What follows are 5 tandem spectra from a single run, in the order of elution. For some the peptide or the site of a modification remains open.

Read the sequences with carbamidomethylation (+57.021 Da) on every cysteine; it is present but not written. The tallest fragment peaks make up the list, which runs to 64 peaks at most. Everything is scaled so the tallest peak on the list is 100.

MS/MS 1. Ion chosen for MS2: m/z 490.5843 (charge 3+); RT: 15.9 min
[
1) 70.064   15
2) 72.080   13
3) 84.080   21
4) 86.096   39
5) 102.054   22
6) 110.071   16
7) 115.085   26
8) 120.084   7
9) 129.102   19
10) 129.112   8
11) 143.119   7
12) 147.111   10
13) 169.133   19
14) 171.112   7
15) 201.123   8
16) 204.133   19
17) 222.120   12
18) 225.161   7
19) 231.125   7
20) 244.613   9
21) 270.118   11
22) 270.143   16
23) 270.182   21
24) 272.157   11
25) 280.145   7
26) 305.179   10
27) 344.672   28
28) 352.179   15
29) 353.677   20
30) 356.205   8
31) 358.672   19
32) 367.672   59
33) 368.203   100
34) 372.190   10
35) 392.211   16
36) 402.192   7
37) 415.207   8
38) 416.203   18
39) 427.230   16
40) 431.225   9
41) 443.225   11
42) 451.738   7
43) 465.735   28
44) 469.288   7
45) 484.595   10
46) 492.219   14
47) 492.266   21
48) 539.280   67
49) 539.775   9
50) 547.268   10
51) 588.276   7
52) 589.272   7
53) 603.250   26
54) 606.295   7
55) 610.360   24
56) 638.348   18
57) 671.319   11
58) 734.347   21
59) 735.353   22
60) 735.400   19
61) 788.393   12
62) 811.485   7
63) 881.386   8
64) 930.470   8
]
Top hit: KENGYRLSESASK at M+1 (0.98)
PTMs: none; Chemical formula: C61H101N19O23; Matched intensity: 27%; Measured neutral mass: 1468.731 Da (M+1 peak)
Fragment matches: 147.111 [y(1)] | 305.179 [y(3)] | 392.211 [y(4)] | 606.295 [y(11)^2] | 372.190 [b(3)] | 431.225 [b(7)^2] | 539.280 [b(9)^2] | 129.102 [y(1)-H2O] | 352.179 [y(7)-H2O^2] | 930.470 [b(8)-H2O] | 465.735 [b(8)-H2O^2] | 84.080 [imm K-NH3] | 86.096 [imm L/I] | 102.054 [imm E] | 129.112 [imm R]

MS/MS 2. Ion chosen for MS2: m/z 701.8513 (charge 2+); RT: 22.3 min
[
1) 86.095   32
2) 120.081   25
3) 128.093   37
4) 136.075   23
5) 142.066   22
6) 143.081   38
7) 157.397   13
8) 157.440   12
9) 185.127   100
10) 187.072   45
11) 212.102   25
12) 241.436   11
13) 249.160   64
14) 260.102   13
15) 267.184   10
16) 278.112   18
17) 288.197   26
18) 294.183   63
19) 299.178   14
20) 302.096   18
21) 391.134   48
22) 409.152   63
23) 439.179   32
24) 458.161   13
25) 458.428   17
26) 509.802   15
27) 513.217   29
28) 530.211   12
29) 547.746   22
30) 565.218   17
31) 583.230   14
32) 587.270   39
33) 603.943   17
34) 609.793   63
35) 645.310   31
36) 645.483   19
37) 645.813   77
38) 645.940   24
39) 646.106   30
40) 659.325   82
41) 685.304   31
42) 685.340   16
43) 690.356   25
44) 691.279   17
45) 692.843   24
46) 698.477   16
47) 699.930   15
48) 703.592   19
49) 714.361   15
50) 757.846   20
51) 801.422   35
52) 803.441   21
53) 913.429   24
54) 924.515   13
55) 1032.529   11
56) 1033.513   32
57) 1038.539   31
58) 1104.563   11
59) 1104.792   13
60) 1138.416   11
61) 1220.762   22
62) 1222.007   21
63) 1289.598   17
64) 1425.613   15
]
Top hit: IANADN(deam)LESIWR (0.20); else IAN(deam)ADNLESIWR (0.05)
Measured neutral mass: 1401.688 Da
Fragment matches for the first candidate: 690.356 [y(5)] | 803.441 [y(6)] | 1033.513 [y(8)] | 609.793 [y(10)^2] | 1289.598 [y(11)] | 645.310 [y(11)^2] | 185.127 [b(2)] | 583.230 [b(6)-NH3] | 692.843 [parent-H2O^2] | 302.096 [internal-ADN(deam)] | 86.095 [imm L/I]

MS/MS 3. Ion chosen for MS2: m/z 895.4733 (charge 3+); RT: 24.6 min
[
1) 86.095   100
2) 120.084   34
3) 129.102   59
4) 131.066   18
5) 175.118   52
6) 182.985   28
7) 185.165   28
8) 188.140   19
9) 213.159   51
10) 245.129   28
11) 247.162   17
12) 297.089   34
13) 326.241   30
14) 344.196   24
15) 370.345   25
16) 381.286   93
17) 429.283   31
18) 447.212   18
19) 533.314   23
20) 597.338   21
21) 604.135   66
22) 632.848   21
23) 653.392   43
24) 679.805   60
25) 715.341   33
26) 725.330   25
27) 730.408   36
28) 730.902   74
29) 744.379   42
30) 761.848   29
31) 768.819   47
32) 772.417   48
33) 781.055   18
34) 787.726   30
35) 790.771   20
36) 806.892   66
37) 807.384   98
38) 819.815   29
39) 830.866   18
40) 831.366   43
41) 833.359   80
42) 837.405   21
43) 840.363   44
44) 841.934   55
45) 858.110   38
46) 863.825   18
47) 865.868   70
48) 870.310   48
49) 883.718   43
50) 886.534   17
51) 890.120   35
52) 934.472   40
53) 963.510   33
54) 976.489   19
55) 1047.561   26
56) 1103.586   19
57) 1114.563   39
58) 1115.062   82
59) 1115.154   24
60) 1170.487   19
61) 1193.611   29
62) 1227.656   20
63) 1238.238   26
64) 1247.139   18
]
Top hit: IVLMPVHTDADIDKIQLEIQAGSR plus a sodium ion in place of a proton (+21.982 Da), site not determined (0.35)
Measured neutral mass: 2683.398 Da
Fragment matches: 175.118 [y(1)] | 632.848 [y(11)^2] | 1114.563 [y(20)^2] | 213.159 [b(2)] | 326.241 [b(3)] | 1247.139 [b(23)-NH3^2] | 185.165 [a(2)] | 86.095 [imm L/I] | 1115.062 [y(20)^2 M+1]

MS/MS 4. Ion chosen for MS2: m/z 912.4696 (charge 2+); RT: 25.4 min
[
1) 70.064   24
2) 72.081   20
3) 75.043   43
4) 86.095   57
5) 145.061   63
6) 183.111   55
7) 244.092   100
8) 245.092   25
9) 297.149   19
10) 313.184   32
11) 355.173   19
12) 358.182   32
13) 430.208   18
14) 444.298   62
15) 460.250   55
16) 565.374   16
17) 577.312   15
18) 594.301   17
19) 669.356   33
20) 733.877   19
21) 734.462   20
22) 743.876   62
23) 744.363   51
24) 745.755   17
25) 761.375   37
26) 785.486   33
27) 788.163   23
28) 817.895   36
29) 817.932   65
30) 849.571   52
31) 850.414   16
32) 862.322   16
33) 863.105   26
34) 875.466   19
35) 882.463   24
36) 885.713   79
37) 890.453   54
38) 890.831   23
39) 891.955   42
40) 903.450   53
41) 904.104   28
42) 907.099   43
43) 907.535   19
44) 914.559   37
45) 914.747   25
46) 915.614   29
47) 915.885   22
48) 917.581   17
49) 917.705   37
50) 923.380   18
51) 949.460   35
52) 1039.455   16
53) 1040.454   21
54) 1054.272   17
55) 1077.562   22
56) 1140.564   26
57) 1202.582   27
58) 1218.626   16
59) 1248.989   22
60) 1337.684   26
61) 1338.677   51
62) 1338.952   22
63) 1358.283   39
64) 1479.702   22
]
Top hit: no peptide assigned
Measured neutral mass: 1822.925 Da

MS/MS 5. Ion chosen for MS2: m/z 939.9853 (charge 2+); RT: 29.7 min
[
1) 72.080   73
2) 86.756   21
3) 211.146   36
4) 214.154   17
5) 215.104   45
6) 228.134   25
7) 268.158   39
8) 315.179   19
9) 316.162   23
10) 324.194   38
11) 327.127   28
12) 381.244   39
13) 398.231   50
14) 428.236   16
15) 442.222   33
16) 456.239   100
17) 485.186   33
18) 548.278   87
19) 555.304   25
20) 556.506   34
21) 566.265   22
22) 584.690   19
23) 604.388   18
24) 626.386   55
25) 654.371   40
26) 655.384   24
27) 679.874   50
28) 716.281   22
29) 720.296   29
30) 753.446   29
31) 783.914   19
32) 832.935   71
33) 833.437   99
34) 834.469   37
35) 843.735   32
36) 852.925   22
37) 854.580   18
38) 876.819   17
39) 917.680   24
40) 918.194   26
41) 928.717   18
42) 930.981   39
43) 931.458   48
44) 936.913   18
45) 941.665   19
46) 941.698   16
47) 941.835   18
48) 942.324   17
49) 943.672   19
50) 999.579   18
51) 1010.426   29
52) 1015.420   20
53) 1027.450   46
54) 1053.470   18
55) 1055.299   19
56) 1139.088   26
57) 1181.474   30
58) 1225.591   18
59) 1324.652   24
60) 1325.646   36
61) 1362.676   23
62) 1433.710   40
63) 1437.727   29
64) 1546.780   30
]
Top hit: VDVQLVVVQLAETNWK plus a calcium ion in place of two protons (+37.947 Da), site not determined (0.90)
Measured neutral mass: 1877.956 Da
Fragment matches: 548.278 [y(4)] | 1027.450 [y(8)] | 1225.591 [y(10)] | 1324.652 [y(11)] | 1437.727 [y(12)] | 832.935 [y(14)^2] | 215.104 [b(2)] | 442.222 [b(4)] | 555.304 [b(5)] | 654.371 [b(6)] | 753.446 [b(7)] | 1546.780 [b(14)] | 315.179 [y(2)-H2O] | 316.162 [y(2)-NH3] | 1010.426 [y(8)-NH3] | 626.386 [a(6)] | 930.981 [parent-H2O^2] | 931.458 [parent-NH3^2] | 72.080 [imm V] | 833.437 [y(14)^2 M+1] | 1325.646 [y(11) M+1]

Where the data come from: Proteolysis: trypsin. Fragmentation type: CID.